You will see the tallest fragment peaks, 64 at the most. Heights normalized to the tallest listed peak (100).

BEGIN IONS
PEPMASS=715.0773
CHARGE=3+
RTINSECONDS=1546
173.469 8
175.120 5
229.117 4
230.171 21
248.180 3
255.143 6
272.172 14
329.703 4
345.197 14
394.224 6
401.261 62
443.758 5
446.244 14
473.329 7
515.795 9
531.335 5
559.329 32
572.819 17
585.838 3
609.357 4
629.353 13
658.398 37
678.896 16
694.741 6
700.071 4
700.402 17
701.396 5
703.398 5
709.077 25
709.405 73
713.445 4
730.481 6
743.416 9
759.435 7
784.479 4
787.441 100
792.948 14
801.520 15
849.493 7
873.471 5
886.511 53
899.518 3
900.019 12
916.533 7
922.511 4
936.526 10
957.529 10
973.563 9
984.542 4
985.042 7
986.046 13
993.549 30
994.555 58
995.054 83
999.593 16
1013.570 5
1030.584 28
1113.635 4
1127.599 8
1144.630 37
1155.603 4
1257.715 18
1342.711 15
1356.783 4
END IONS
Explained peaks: b5 = 787.441, precursor-NH3+++ = 709.405, y5++ = 401.261, b6 = 886.511, y9 = 1144.630, b4 = 658.398, b3 = 559.329, y8 = 1030.584, precursor-H2O+++ = 709.077, intact tag = 230.171, y10 = 1257.715, y9++ = 572.819, b7 = 999.593, y11++ = 678.896, b11 = 1342.711, y5 = 801.520, y2 = 272.172, b1 = 345.197, y13++ = 792.948, b2 = 446.244, y10++ = 629.353, y15++ = 900.019, b14++ = 936.526, y12++ = 743.416, y7 = 973.563, y8++ = 515.795, y9-NH3 = 1127.599, y6 = 916.533, y14++ = 849.493, b15++ = 985.042, y4 = 730.481, y2-NH3 = 255.143, y8-NH3 = 1013.570, a3 = 531.335, y1 = 175.120, internal VE = 229.117, b8 = 1113.635, y11 = 1356.783, y5-NH3 = 784.479, y4-NH3 = 713.445, y6-NH3 = 899.518
Peptide: [TMT6plex]-DTIVEVLNGGDATK[TMT6plex]PR (prob. 0.99)
Theoretical neutral mass: 2142.2050 Da; Mass error: +2.4 ppm; Cleavages seen: 14 of 15; Measured neutral mass: 2142.210 Da; Cleavage: one end was not made by the enzyme

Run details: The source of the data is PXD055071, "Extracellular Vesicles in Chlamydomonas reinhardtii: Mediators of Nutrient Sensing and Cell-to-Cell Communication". Organism of origin: Chlamydomonas reinhardtii. The sample: material: extracellular vesicles from culture medium. The protease used was trypsin. Setup: Orbitrap Fusion, HCD.